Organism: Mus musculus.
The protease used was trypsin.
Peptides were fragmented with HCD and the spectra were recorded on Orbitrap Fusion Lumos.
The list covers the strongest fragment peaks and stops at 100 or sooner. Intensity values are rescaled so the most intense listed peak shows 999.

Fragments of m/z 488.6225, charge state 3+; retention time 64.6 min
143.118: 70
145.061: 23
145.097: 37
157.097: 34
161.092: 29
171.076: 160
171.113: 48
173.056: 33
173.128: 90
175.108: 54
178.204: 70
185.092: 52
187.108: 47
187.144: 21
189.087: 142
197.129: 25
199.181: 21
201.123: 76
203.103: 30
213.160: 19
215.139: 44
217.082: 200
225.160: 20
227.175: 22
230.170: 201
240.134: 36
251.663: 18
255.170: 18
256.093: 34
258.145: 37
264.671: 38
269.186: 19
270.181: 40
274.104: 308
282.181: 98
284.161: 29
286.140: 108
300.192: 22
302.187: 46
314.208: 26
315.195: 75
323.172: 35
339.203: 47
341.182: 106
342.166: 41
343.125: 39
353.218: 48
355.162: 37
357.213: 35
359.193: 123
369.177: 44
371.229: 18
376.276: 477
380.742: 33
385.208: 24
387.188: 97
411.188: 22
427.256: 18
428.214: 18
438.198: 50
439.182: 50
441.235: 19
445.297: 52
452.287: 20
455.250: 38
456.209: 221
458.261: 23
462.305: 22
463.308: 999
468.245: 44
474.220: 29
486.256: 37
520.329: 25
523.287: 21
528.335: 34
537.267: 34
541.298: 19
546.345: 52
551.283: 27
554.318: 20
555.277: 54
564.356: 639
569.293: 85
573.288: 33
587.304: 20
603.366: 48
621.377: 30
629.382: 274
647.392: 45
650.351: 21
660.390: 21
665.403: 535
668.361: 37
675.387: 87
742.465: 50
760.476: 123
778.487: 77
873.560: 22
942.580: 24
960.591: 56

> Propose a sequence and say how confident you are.
TDGLVSLLTTSK[+229.1629]
P(correct): 99%
Could also be: none close

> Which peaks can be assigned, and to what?
143.118 = int. GL-CO, 145.061 = int. DG-CO, 171.113 = int. GL, 173.056 = int. DG, 173.128 = int. SL-CO, 175.108 = int. TT-CO, 185.092 = int. TT-H2O, 187.108 = int. VS, 187.144 = int. LT-CO, 189.087 = a2, 197.129 = int. LT-H2O, 199.181 = int. LL-CO, 201.123 = int. SL, 203.103 = int. TT, 213.160 = int. LV, 215.139 = int. LT, 217.082 = b2, 227.175 = int. LL, 230.170 = intact tag, 256.093 = b3-H2O, 270.181 = int. GLV, 274.104 = b3, 282.181 = int. LVS-H2O, 286.140 = int. DGL, 300.192 = int. LVS, 314.208 = int. SLL, 357.213 = int. GLVS, 359.193 = a4, 369.177 = b4-H2O, 376.276 = y1, 380.742 = y5-H2O^2, 385.208 = int. DGLV, 387.188 = b4, 445.297 = y2-H2O, 458.261 = a5, 463.308 = y2, 468.245 = b5-H2O, 486.256 = b5, 546.345 = y3-H2O, 555.277 = b6-H2O, 564.356 = y3, 573.288 = b6, 647.392 = y4-H2O, 665.403 = y4, 668.361 = b7-H2O, 760.476 = y5-H2O, 778.487 = y5, 873.560 = y6-H2O, 960.591 = y7-H2O

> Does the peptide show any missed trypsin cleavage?
There are none.

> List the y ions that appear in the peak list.
y1, y2, y3, y4 and y5.

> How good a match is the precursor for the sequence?
Against the calculated m/z of 488.6221, the error is +0.8 ppm.

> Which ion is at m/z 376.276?
The m/z 376.276 peak is y1, meaning the last residue (K), charge 1+.